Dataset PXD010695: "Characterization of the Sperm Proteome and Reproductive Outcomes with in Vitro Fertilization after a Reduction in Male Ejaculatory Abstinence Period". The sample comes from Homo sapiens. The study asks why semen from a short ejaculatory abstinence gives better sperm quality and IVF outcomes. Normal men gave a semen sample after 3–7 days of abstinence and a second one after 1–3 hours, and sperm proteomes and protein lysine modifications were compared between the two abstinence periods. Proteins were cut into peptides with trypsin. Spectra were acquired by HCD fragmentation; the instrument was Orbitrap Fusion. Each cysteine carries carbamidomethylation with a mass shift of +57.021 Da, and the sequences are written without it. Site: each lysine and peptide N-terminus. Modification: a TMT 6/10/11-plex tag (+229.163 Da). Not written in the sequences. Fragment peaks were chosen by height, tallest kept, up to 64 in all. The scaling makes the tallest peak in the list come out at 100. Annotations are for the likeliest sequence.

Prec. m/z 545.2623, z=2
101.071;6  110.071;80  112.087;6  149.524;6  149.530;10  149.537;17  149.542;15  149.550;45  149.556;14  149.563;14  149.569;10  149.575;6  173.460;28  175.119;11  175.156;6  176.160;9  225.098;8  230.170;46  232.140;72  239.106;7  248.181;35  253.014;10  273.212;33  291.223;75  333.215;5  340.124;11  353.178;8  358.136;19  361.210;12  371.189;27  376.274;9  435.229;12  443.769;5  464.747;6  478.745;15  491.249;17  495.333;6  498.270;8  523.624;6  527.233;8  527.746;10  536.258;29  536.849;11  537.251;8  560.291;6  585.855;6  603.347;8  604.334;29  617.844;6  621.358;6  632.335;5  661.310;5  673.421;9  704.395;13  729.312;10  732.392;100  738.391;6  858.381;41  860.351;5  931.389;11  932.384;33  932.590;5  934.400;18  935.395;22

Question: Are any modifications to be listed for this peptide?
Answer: Negative.

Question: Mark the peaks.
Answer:
  175.119 y1+ +R
  232.140 y2+ +G
  729.312 y6+
  361.210 b1+ +M
  498.270 b2+ +H
  858.381 b5+ +MND
  333.215 a1+
  536.258 precursor-H2O++
  110.071 imm H
  112.087 imm R-NH3
  230.170 intact tag

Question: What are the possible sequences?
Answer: {"MHMNDGR": 0.90}

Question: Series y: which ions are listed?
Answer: y1, y2 and y6.